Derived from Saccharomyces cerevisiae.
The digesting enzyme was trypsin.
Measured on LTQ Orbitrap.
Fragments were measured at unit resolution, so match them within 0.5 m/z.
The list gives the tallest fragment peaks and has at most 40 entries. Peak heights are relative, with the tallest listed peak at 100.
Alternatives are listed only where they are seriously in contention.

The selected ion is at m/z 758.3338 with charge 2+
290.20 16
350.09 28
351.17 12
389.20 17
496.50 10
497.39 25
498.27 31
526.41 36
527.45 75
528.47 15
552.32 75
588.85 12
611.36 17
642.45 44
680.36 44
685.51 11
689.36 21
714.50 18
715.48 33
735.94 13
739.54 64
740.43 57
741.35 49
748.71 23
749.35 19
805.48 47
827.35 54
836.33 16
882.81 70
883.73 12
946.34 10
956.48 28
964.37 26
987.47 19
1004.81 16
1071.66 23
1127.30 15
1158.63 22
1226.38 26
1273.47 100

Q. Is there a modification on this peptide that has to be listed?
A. No, none.

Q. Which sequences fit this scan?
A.
1. IEDSDEFQYVDR (very high)

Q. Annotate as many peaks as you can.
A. y2 (290.20), y3 (389.20), y4 (552.32), y5 (680.36), b6 (689.36), prec-H2O(2+) (749.35), y6 (827.35), b7 (836.33), b8-H2O (946.34), y7 (956.48), b8 (964.37), y8 (1071.66), b9 (1127.30), y9 (1158.63), b10 (1226.38), y10 (1273.47)

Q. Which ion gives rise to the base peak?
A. m/z 1273.47 is assigned as y10, that is, the last 10 residues (DSDEFQYVDR), charge 1+.

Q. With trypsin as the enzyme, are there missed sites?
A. Zero.

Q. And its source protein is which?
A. tRNA-specific adenosine deaminase 1 (TAD1, P53065), residues 177 to 188.

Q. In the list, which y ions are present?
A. y2, y3, y4, y5, y6, y7, y8, y9 and y10.